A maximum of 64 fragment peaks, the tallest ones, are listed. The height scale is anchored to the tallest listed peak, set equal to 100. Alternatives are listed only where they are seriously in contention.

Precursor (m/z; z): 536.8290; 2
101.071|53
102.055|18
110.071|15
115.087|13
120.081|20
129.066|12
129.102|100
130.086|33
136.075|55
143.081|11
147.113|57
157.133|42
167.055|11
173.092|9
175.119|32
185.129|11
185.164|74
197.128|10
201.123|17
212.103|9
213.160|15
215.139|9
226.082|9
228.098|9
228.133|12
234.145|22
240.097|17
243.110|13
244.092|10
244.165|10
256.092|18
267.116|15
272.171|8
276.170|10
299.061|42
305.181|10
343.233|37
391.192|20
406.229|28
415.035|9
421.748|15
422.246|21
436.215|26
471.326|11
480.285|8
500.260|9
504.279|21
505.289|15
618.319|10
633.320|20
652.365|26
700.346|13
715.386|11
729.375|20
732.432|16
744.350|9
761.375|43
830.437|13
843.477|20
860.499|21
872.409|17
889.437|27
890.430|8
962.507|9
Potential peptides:
#1 IVQNFKPVK | 0.99
Mods: none; Molecular formula: C51H85N13O12; Calculated mass: 1071.6441 Da; Mass error: -0.6 ppm; Bond coverage: 6 of 8; Protein match: General transcription factor IIF subunit 2 (TfIIFbeta, P41900); Location: 166-174; Taxon: Drosophila melanogaster; Measured neutral mass: 1071.643 Da
Annotation: 147.113 (y1) | 343.233 (y3) | 471.326 (y4) | 732.432 (y6) | 860.499 (y7) | 480.285 (y8++) | 213.160 (b2) | 129.102 (y1-H2O) | 130.086 (y1-NH3) | 843.477 (y7-NH3) | 185.164 (a2) | 101.071 (immonium Q) | 120.081 (immonium F)

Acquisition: Species of origin: Drosophila melanogaster. The digest was prepared with trypsin. Peptides were fragmented with HCD and the spectra were recorded on Q Exactive.